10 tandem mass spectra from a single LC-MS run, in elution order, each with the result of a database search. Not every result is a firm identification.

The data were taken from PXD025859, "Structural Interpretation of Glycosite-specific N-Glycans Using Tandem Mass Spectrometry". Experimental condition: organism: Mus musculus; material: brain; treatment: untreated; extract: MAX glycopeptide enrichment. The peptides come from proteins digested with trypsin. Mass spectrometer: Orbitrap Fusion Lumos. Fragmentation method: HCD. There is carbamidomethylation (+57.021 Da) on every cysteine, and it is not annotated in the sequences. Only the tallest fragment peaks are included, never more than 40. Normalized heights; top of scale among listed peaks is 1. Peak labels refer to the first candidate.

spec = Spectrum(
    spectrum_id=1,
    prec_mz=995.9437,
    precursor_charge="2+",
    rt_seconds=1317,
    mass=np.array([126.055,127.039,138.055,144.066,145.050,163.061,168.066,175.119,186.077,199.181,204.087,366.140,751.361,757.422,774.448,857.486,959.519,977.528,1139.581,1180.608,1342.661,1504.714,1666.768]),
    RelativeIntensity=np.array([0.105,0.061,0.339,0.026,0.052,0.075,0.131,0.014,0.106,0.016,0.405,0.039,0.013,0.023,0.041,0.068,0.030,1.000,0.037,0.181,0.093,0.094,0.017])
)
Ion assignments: no assignments
Proposed peptide: unassigned

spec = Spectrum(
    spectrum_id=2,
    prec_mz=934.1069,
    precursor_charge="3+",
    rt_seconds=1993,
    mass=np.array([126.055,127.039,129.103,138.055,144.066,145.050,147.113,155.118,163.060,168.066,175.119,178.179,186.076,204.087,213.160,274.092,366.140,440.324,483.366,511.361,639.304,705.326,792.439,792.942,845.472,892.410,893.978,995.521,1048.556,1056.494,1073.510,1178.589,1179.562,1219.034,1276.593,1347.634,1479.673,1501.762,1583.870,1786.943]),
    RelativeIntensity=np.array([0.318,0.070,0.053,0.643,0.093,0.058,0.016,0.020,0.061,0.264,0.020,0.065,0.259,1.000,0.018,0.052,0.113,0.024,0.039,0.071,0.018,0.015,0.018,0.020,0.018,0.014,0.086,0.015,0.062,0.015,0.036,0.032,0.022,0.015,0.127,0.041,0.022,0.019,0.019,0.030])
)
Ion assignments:
129.103  y1-18
138.055  oxonium HexNAc fragment
144.066  oxonium HexNAc fragment
147.113  y1
168.066  oxonium HexNAc-2H2O
186.076  oxonium HexNAc-H2O
204.087  oxonium HexNAc
213.160  VL internal
366.140  oxonium HexHexNAc
440.324  b4
483.366  a5
511.361  b5
792.439  Y0^2+
792.942  Y0^2+ isotope
893.978  Y1^2+
995.521  Y2^2+
1056.494  y10-17
1073.510  y10
1583.870  Y0
1786.943  Y1
Proposed peptide: KVLVAPPSEEANTTK plus an N-glycan near 1216 Da; its composition is open, high

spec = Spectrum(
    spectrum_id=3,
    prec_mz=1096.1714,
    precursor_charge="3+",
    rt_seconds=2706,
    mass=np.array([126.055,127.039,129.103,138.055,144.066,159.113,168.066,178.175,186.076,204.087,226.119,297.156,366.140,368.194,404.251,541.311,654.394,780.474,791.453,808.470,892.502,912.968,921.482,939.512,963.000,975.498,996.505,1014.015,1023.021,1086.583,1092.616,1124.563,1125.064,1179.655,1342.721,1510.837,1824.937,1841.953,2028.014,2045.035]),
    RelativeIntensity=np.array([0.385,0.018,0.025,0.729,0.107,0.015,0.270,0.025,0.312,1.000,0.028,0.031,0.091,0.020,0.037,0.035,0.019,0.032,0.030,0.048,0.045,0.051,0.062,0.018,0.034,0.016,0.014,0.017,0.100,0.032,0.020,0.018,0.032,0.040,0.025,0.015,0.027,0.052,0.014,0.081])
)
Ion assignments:
129.103  y1-18
138.055  oxonium HexNAc fragment
144.066  oxonium HexNAc fragment
159.113  y3^2+
168.066  oxonium HexNAc-2H2O
186.076  oxonium HexNAc-H2O
204.087  oxonium HexNAc
366.140  oxonium HexHexNAc
368.194  b4-18
404.251  y4
541.311  y5
654.394  y6
791.453  y7
892.502  y8
921.482  Y0^2+
1023.021  Y1^2+
1092.616  y10
1124.563  Y2^2+
1125.064  Y2^2+ isotope
1179.655  y11
1342.721  y12
1841.953  Y0
2045.035  Y1
Proposed peptide: SVAQN[Glycan:HexNAc4Hex3Fuc1]YSSITHLHSIGK, high
Chemical formula: C136H220N28O65
Error: +4.7 ppm
Explained intensity: 80%
Order not fixed by the main ion series: S1-N5, S8-I9, I15-K17

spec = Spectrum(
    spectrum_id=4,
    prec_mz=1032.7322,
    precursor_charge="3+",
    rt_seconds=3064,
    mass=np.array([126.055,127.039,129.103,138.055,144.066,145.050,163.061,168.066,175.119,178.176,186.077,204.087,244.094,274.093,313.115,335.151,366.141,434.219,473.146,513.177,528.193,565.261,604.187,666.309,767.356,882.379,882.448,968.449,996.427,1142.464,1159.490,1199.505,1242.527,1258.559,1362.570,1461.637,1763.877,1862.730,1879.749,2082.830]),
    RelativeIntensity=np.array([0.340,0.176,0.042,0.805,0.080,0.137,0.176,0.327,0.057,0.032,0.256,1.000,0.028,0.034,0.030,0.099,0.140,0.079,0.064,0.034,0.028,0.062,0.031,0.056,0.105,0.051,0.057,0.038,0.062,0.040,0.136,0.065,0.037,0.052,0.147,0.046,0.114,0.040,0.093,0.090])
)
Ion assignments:
138.055  oxonium HexNAc fragment
144.066  oxonium HexNAc fragment
168.066  oxonium HexNAc-2H2O
175.119  y1
186.077  oxonium HexNAc-H2O
204.087  oxonium HexNAc
244.094  b2
313.115  b3-18
335.151  y2
366.141  oxonium HexHexNAc
434.219  y3
473.146  b4-18
528.193  oxonium Hex2HexNAc
565.261  y4
604.187  b5-18
666.309  y5
767.356  y6
882.379  y7
996.427  y8
1142.464  y9-17
1159.490  y9
1258.559  y10
1879.749  Y0
2082.830  Y1
Proposed peptide: ENSCMVYNDTTMVCR plus an N-glycan of composition HexNAc2Hex5 (+1216.423 Da), site not determined, high

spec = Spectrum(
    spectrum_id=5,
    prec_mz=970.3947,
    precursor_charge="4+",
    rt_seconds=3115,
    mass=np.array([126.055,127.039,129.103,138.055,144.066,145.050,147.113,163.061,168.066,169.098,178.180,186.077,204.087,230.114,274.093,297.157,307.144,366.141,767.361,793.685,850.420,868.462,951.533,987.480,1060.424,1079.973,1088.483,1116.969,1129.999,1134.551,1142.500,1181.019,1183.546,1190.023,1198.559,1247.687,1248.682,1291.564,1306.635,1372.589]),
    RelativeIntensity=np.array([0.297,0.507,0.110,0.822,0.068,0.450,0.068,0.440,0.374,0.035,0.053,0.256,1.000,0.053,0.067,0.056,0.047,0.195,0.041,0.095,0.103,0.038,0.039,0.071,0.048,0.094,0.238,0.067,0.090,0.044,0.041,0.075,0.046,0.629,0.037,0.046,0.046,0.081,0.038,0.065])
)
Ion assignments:
129.103  y1-18
138.055  oxonium HexNAc fragment
144.066  oxonium HexNAc fragment
147.113  y1
168.066  oxonium HexNAc-2H2O
186.077  oxonium HexNAc-H2O
204.087  oxonium HexNAc
230.114  QT internal
366.141  oxonium HexHexNAc
793.685  Y1^3+
850.420  y7
987.480  y8
1088.483  Y0^2+
1134.551  y9
1190.023  Y1^2+
1291.564  Y2^2+
1306.635  y11
1372.589  Y3^2+
Proposed peptide: WGCHSN[Glycan:HexNAc2Hex8]QTAFHGCMELLK, high
Chemical formula: C157H244N30O77S3
Error: +6.1 ppm
Explained intensity: 62%
Order not fixed by the main ion series: W1-Q7, T8-A9, G12-L17

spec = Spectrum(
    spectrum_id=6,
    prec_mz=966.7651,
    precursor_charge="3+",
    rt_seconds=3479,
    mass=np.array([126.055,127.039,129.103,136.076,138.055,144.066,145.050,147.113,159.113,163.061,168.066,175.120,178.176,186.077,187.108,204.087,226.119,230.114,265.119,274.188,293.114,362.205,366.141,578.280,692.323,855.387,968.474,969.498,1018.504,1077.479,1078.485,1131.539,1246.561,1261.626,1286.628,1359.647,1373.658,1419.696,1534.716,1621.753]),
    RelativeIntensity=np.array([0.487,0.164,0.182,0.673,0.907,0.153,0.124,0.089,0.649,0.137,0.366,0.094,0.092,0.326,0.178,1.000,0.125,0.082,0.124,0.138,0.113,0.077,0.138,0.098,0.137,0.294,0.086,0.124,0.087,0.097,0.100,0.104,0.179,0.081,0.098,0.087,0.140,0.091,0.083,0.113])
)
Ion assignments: no assignments
Proposed peptide: unknown

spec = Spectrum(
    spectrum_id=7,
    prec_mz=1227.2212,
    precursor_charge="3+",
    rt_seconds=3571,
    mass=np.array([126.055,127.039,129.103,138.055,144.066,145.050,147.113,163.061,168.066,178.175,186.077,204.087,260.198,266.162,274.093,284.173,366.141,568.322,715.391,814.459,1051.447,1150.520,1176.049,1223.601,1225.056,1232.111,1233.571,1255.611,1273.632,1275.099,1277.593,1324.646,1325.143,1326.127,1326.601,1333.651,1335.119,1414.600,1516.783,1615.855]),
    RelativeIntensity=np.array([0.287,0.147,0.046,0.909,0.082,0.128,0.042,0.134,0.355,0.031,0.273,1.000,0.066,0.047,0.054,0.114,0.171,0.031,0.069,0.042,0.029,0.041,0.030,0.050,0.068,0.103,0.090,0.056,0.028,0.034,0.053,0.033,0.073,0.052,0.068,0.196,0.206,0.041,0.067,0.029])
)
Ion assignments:
129.103  y1-18
138.055  oxonium HexNAc fragment
144.066  oxonium HexNAc fragment
147.113  y1
168.066  oxonium HexNAc-2H2O
186.077  oxonium HexNAc-H2O
204.087  oxonium HexNAc
266.162  y2-18
284.173  y2
366.141  oxonium HexHexNAc
568.322  y5
715.391  y6
814.459  y7
1232.111  Y0^2+
1333.651  Y1^2+
1516.783  y14
1615.855  y15
Proposed peptide: FQNSSFHVNSETGTLVFNAVHK plus an N-glycan near 1216 Da; its composition is open, high

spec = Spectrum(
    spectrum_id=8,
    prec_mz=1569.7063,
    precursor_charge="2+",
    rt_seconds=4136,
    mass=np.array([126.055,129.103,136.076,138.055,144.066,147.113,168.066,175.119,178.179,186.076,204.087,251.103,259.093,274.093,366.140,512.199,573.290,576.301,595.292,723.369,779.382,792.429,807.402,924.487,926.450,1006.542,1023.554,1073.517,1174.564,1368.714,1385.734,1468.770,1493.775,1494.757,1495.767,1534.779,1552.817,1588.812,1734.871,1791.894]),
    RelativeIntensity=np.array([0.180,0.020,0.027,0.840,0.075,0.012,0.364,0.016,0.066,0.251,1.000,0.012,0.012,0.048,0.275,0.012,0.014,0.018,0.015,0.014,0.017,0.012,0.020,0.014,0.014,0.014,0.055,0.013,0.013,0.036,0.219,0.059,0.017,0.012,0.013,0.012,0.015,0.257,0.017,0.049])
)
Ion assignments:
129.103  y1-18
138.055  oxonium HexNAc fragment
144.066  oxonium HexNAc fragment
147.113  y1
168.066  oxonium HexNAc-2H2O
186.076  oxonium HexNAc-H2O
204.087  oxonium HexNAc
366.140  oxonium HexHexNAc
512.199  oxonium HexHexNAcFuc
576.301  y5
723.369  y6
792.429  b7-18
924.487  b8
1023.554  b9
1385.734  Y0
1588.812  Y1
1734.871  Y1+Fuc
1791.894  Y2
Proposed peptide: LSTLTFFNVSEK plus an N-glycan near 1753 Da; its composition is open, high

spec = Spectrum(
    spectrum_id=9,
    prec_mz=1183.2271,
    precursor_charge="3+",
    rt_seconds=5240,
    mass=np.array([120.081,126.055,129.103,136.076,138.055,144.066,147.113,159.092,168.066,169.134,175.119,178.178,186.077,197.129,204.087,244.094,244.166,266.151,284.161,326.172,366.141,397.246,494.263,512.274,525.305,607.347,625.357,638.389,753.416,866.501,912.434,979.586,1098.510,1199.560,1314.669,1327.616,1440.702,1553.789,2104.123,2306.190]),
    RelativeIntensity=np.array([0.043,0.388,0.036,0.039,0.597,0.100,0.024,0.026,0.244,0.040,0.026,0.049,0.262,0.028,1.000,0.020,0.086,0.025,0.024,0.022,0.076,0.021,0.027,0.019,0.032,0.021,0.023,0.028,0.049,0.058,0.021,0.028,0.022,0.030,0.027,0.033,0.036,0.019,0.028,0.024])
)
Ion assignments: no assignments
Proposed peptide: unassigned

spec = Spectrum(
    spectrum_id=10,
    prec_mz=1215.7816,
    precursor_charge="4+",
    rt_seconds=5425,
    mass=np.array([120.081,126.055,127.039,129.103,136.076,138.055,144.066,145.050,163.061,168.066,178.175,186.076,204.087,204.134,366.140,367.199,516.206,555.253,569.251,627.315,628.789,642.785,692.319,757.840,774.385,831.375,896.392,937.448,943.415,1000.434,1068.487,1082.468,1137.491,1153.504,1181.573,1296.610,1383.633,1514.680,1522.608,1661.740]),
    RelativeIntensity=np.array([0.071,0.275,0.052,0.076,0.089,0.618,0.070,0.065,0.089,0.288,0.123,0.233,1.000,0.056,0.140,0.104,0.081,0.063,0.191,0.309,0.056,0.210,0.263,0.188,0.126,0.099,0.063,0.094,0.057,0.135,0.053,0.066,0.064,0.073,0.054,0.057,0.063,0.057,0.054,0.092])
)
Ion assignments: no assignments
Proposed peptide: no confident match